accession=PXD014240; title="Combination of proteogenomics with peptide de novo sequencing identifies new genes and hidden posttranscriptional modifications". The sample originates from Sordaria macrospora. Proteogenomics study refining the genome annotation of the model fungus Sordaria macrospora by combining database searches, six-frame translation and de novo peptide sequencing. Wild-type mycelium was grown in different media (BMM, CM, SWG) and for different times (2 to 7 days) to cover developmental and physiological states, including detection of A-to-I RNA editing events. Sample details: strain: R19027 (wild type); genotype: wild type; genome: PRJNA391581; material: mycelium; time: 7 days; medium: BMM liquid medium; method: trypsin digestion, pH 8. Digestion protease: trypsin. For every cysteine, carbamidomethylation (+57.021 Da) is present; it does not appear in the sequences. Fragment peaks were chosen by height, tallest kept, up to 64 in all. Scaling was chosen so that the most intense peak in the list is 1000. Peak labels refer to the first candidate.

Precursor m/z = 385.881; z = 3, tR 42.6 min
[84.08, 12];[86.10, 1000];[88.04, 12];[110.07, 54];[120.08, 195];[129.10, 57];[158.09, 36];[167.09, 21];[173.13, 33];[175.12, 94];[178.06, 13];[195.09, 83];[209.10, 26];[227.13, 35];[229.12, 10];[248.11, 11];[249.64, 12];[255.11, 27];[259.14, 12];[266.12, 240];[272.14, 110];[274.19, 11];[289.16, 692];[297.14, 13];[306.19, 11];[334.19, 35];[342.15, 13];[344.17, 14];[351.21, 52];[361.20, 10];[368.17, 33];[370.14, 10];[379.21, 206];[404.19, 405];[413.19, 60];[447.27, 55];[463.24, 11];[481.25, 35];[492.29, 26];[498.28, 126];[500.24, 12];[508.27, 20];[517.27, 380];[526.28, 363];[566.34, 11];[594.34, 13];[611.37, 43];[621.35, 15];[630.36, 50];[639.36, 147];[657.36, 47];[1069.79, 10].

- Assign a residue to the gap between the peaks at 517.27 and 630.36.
  Observed difference: 113.09. Matching residue: leucine or isoleucine (L/I). Residue mass: 113.08.

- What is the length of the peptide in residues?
  Residues: 10.

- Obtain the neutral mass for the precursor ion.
  It comes to 1154.621 Da, via (m/z − 1.00728) × 3.

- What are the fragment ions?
  175.12 y1; 289.16 y2; 404.19 y3; 517.27 y4; 259.14 y4^2+; 630.36 y5; 195.09 b2; 266.12 b3; 379.21 b4; 526.28 b5; 639.36 b6; 158.09 y1-17; 272.14 y2-17; 500.24 y4-17; 248.11 b3-18; 361.20 b4-18; 508.27 b5-18; 621.35 b6-18; 167.09 a2; 351.21 a4; 498.28 a5; 611.37 a6; 209.10 internal HA; 229.12 internal LD; 86.10 immonium L/I; 88.04 immonium D; 110.07 immonium H; 120.08 immonium F

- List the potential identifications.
  GHALFLLDNR
Est. probability: 99%
Close rivals: -

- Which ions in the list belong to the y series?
  y1, y2, y3, y4 and y5.

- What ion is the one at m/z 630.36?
  At m/z 630.36: y5, corresponding to the last 5 residues (LLDNR), charge 1+.

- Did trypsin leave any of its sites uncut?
  It has none.